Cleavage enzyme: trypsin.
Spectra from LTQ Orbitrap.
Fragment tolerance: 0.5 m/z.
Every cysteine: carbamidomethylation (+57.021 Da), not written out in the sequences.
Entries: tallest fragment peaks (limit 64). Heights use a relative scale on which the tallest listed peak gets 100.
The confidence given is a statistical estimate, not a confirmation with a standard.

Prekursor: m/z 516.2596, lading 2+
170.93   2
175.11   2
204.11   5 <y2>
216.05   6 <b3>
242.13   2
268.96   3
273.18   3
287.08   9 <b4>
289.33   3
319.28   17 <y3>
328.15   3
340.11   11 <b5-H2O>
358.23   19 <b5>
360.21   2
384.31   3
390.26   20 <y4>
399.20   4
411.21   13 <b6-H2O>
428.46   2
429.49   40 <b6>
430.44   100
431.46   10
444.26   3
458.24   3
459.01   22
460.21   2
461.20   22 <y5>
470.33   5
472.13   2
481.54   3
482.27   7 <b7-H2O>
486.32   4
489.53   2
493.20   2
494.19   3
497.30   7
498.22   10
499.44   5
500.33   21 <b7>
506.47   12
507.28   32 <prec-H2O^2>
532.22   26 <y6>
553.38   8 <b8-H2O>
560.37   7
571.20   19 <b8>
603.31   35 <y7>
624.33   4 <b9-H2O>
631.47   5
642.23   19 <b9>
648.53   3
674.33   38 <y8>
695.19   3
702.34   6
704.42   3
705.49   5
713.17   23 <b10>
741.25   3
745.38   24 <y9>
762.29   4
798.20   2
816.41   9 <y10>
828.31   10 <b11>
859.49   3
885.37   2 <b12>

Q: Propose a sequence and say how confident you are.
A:
1. SGAAAAAAAADGK (confident)

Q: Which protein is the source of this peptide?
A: Major ampullate spidroin 3B variant 3 (MaSp3B3, A0A8X6WIM3), residues 2219 to 2231.